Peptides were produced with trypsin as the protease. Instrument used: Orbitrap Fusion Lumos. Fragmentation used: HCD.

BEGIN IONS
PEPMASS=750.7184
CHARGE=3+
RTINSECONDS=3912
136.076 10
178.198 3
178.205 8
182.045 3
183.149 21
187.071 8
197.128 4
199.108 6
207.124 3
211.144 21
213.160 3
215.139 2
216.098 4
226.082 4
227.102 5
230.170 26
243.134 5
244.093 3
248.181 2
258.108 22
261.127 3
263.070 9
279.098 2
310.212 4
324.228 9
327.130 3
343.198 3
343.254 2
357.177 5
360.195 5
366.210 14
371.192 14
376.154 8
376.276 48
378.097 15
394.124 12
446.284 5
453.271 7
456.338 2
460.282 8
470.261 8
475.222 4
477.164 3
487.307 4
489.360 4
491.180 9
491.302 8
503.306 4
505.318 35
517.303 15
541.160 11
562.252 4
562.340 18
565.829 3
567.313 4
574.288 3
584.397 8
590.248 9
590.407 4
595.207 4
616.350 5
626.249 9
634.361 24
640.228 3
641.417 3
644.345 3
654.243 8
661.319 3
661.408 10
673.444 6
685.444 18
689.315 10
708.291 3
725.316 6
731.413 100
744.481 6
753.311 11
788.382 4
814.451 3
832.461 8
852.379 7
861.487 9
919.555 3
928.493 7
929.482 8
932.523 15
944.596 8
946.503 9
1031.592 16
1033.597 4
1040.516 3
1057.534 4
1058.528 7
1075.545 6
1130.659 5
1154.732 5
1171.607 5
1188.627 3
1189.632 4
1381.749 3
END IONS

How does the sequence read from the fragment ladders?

Since the precursor at m/z 750.7184 has charge 3+, its neutral mass is 2249.133 Da.

y series from the C-terminal end, starting value H2O + H+ (19.018):
y1 376.276: +357.258 = K(+229.16)
y2 505.318: +129.042 = E
y3 634.361: +129.043 = E
y4 731.413: +97.052 = P
y5 832.461: +101.048 = T
y6 946.503: +114.042 = N
y7 1075.545: +129.042 = E
y8 1188.627: +113.082 = L/I
Last y ion to MH+: 1061.51 = an unassigned stretch

In the b series, reading runs from the N-terminus and begins at a proton (1.007):
b2 279.098: +278.091 = possibly D + Y, or F + M, or M + M(+15.99) (order not shown)
b3 394.124: +115.026 = D
b4 541.160: +147.036 = M(+15.99)
b5 654.243: +113.083 = L/I
b6 753.311: +99.068 = V
b7 852.379: +99.068 = V

b 852.379 plus y 1188.627 differs from the neutral mass plus two protons by 210.14 = possibly L/I + P (order not shown)

What the steps support is [278.091]DM[Oxidation]LVV[210.14]LENTPEEK[TMT6plex]; they leave the rest open. Any L could be I.

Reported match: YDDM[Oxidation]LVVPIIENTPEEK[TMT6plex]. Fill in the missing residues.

278.091 Da is YD, whose residues add up to 278.090.
210.14 Da is PI, whose residues add up to 210.137.
Peptide mass: 2249.134 Da (calculated).

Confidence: 0.99
Fragment matches: y4 at 731.413; y1 at 376.276; y2 at 505.318; cleaved tag at 230.170; y3 at 634.361; internal-PI at 211.144; internal-PI-CO at 183.149; internal-DDM[Oxidation] at 378.097; y4(2+) at 366.210; b3 at 394.124; b6 at 753.311; b4 at 541.160; Y immonium at 136.076; b6-CH4SO at 689.315; b5-CH4SO at 590.248; internal-DM[Oxidation] at 263.070; internal-PII at 324.228; internal-DDM[Oxidation]L at 491.180; a5 at 626.249; y6 at 946.503; internal-DM[Oxidation]L at 376.154; y6-NH3 at 929.482; y5 at 832.461; b5 at 654.243; internal-IIEN at 470.261; b7 at 852.379; y7-NH3 at 1058.528; y6-H2O at 928.493; internal-PIIE at 453.271; y7 at 1075.545; internal-TP at 199.108; a6 at 725.316; internal-IEN at 357.177; y8-NH3 at 1171.607; internal-IE at 243.134; y3-H2O at 616.350; internal-M[Oxidation]LV at 360.195; internal-PE at 227.102; internal-DM[Oxidation]LV at 475.222; internal-NT at 216.098; b7-CH4SO at 788.382; y7-H2O at 1057.534; internal-VPI at 310.212; internal-VP at 197.128; internal-EN-H2O at 226.082; y8 13C at 1189.632; internal-PIIEN at 567.313; y2-H2O at 487.307; internal-M[Oxidation]L at 261.127; y8 at 1188.627; y5-H2O at 814.451; internal-EN at 244.093; y10-NH3 at 1381.749; b4-CH4SO at 477.164; internal-LV at 213.160; b2 at 279.098; internal-IE-CO at 215.139